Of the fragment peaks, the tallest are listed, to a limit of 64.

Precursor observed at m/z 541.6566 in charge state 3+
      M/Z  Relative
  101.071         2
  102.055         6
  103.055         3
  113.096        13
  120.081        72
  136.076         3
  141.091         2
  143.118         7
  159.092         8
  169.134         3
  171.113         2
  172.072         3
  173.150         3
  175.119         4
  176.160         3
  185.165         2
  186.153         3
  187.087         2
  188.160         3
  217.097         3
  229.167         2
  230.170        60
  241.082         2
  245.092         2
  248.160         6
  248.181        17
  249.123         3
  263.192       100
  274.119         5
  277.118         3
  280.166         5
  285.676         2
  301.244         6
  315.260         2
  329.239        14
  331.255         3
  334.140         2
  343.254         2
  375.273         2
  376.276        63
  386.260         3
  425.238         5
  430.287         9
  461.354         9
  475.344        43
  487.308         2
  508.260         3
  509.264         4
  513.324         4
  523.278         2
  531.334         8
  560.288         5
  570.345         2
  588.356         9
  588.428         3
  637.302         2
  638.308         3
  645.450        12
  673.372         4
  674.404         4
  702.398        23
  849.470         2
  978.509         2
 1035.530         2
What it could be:
#1 (tmt)-VTTGNFEGLVK(tmt): high
Chemical formula: C68[13C]8H125N15[15N]2O21 | Theoretical neutral mass: 1621.9445 Da | Explained intensity: 60% | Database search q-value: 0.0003 | Precursor neutral mass: 1621.948 Da
Peak identities: 102.055: immonium E, 120.081: immonium F, 143.118: internal-GL-CO, 171.113: internal-GL, 172.072: internal-GN, 230.170: tag ion, 249.123: internal-FE-CO, 277.118: internal-FE, 301.244: a1, 329.239: b1, 334.140: internal-FEG, 376.276: y1, 430.287: b2, 475.344: y2, 513.324: b3-H2O, 531.334: b3, 570.345: b4-H2O, 588.356: b4, 588.428: y3, 645.450: y4, 674.404: a5, 702.398: b5, 849.470: b6, 978.509: b7, 1035.530: b8

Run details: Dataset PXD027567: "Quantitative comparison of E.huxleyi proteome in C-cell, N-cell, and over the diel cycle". Taxonomy: Emiliania huxleyi. The peptides come from proteins digested with trypsin. Fragment spectra were generated by HCD and measured on Q Exactive HF.